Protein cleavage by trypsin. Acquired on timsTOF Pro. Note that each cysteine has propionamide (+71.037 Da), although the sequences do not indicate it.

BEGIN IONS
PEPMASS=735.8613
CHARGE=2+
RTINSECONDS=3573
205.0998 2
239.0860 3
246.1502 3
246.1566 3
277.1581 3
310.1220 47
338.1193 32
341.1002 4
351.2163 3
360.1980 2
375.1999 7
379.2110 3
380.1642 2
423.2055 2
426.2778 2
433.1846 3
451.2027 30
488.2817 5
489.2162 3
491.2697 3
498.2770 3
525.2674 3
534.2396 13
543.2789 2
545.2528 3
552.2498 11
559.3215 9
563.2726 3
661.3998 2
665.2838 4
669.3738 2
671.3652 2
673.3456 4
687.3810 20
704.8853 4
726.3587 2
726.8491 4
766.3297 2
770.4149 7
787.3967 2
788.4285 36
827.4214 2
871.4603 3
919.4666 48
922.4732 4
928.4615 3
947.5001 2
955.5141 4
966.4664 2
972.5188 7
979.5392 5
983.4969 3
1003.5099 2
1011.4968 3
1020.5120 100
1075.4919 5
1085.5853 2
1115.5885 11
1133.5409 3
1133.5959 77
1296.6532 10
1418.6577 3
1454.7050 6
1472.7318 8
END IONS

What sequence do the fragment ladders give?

A neutral mass of 1469.708 Da follows from the precursor at m/z 735.8613 with charge 2+.

In the y series, reading runs from the C-terminus and begins at water plus a proton (19.018):
y2 246.1566: +227.1388 = a mass that would fit A + R, or L/I + N, or Q + V
y3 375.1999: +129.0433 = E
y4 488.2817: +113.0818 = L/I
y5 559.3215: +71.0398 = A
y6 687.3810: +128.0595 = Q
y7 788.4285: +101.0475 = T
y8 919.4666: +131.0381 = M
y9 1020.5120: +101.0454 = T
y10 1133.5959: +113.0839 = L/I
y11 1296.6532: +163.0573 = Y
Taking the last y ion from MH+ leaves 174.06 = C(+71.04)

b series, N-terminal residue first, counted from a proton (1.007):
b2 338.1193: +337.1120 = a mass that would fit C(+71.04) + Y
b3 451.2027: +113.0834 = L/I
b4 552.2498: +101.0471 = T

Combined: CYLTMTQALE{227.1388}. These steps give only the mass of each gap. L is written for L/I.

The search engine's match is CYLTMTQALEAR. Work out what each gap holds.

- AR: calculated 227.138, observed 227.1388
Total: 1469.701 Da calculated, 1469.708 Da from the precursor.

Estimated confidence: 99%
Annotated peaks: 246.1566 y2 +AR, 375.1999 y3 +E, 488.2817 y4 +L, 559.3215 y5 +A, 687.3810 y6 +Q, 788.4285 y7 +T, 919.4666 y8 +M, 1020.5120 y9 +T, 1133.5959 y10 +L, 1296.6532 y11 +Y, 338.1193 b2 +CY, 451.2027 b3 +L, 552.2498 b4 +T, 669.3738 y6-H2O, 770.4149 y7-H2O, 1115.5885 y10-H2O, 534.2396 b4-H2O, 665.2838 b5-H2O, 766.3297 b6-H2O, 310.1220 a2, 423.2055 a3, 726.8491 p-H2O++